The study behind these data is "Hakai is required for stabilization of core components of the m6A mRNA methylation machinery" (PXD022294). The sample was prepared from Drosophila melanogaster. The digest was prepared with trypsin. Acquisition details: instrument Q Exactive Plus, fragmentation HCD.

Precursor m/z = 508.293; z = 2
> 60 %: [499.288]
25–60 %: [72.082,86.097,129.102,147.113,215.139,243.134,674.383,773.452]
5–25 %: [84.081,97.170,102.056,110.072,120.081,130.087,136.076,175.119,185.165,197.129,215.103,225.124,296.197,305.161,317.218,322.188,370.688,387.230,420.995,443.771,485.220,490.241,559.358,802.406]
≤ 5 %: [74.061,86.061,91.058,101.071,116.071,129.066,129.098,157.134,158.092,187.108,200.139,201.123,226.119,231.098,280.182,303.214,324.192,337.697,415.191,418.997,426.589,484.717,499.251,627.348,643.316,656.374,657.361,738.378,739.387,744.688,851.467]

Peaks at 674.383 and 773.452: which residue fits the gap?
The gap equals 99.069 and corresponds to valine (V), which has a residue mass of 99.068.

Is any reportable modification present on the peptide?
No, there is none to report.

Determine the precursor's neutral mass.
By the relation M = (m/z − 1.00728) × 2, M is 1014.571 Da.

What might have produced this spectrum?
ELVDNKGIK 99%

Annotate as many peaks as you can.
72.082 imm. V
84.081 imm. K-NH3
86.097 imm. L/I
102.056 a1
129.102 y1-H2O
130.087 y1-NH3
147.113 y1
187.108 internal VD-CO
215.103 internal VD
215.139 a2
225.124 b2-H2O
243.134 b2
280.182 y5^2
317.218 y3
324.192 b3-H2O
337.697 y6^2
387.230 y7^2
415.191 internal DNKG
443.771 y8^2
499.288 precursor-H2O^2
559.358 y5
656.374 y6-H2O
657.361 y6-NH3
674.383 y6
738.378 b7-H2O
773.452 y7
851.467 b8-H2O